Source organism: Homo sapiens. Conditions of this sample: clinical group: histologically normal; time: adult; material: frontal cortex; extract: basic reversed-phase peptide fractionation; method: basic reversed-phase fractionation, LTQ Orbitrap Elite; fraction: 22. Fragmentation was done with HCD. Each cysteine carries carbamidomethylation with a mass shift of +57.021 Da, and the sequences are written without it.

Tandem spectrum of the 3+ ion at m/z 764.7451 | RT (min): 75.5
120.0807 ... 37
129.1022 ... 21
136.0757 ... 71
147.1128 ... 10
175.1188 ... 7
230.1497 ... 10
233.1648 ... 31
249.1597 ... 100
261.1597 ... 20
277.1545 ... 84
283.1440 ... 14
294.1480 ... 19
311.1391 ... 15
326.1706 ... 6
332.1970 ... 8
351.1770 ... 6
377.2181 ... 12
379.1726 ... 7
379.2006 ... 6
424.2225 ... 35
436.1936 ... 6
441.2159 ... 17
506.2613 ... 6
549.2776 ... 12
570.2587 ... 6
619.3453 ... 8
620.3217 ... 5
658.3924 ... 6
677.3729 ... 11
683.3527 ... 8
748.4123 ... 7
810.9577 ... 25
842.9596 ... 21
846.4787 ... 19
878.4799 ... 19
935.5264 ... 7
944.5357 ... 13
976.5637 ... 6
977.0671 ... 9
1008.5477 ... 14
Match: LYFIAPSGHGLKPLDIEFM[Oxidation]K
Match confidence: strong, 90%
Modified residues: oxidation on M19
Molecular formula: C109H166N24O28S
Theoretical neutral mass: 2291.2024 Da
Error: +4.8 ppm
Backbone bonds with an ion: 6 of 19
From protein: Septin-7 (SEPTIN7, Q16181)
Organism: Homo sapiens
Stretches of unproven order: L1-Y2, I4-I16
Peak annotations:
imm(F)	120.0807
y(1)-18	129.1022
imm(Y)	136.0757
y(1)	147.1128
y(2)-64	230.1497
internal-FI-28	233.1648
a(2)	249.1597
internal-FI	261.1597
b(2)	277.1545
internal-YF-28	283.1440
y(2)	294.1480
internal-YF	311.1391
internal-PLD	326.1706
internal-FIA	332.1970
y(3)-64	377.2181
internal-PSGH	379.1726
b(3)	424.2225
internal-PSGHG	436.1936
y(3)	441.2159
y(4)-64	506.2613
internal-PSGHGL	549.2776
y(4)	570.2587
y(5)-64	619.3453